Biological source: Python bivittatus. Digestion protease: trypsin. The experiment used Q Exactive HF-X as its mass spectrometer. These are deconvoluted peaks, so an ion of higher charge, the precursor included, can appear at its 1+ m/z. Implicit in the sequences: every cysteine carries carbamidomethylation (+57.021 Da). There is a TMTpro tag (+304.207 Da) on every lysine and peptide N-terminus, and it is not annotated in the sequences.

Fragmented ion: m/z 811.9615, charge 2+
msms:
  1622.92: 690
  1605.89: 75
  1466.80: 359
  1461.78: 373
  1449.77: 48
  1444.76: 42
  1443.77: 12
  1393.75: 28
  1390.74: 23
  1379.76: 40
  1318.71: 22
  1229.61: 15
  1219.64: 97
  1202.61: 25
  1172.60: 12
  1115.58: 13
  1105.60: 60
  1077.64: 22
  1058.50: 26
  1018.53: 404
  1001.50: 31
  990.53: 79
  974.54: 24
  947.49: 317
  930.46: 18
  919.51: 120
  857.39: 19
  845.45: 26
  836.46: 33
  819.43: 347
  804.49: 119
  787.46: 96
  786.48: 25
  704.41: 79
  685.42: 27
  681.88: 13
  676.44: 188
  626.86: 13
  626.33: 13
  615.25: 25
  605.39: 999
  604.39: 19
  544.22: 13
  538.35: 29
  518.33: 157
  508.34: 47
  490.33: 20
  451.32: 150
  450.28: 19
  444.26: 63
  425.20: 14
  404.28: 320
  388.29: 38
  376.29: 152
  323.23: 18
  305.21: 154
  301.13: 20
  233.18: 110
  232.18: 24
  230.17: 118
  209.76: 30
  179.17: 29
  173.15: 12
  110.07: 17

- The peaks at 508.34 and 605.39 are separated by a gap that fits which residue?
  The residue mass of proline (P) is 97.05, which matches the gap of 97.05.

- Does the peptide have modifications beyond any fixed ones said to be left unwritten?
  None to report.

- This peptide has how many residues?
  Residues: 9.

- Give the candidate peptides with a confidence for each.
    VNWDQAPGK (99%)

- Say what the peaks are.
  301.13 int. NW, 305.21 intact tag, 376.29 a1, 404.28 b1, 451.32 y1, 490.33 a2, 508.34 y2, 518.33 b2, 544.22 int. NWDQ, 605.39 y3, 676.44 y4, 704.41 b3, 787.46 y5-NH3, 804.49 y5, 819.43 b4, 919.51 y6, 930.46 b5-NH3, 947.49 b5, 990.53 a6, 1001.50 b6-NH3, 1018.53 b6, 1105.60 y7, 1115.58 b7, 1172.60 b8, 1202.61 y8-NH3, 1219.64 y8, 1622.92 precursor

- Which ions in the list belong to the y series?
  y1, y2, y3, y4, y5, y6, y7 and y8.

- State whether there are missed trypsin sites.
  No missed sites.

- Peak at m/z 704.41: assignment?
  m/z 704.41 is assigned as b3, that is, the first 3 residues (VNW), charge 1+.

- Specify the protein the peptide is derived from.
  Collagen alpha-1(XII) chain (COL12A1, A0A9F2NBY7), residues 1586 to 1594.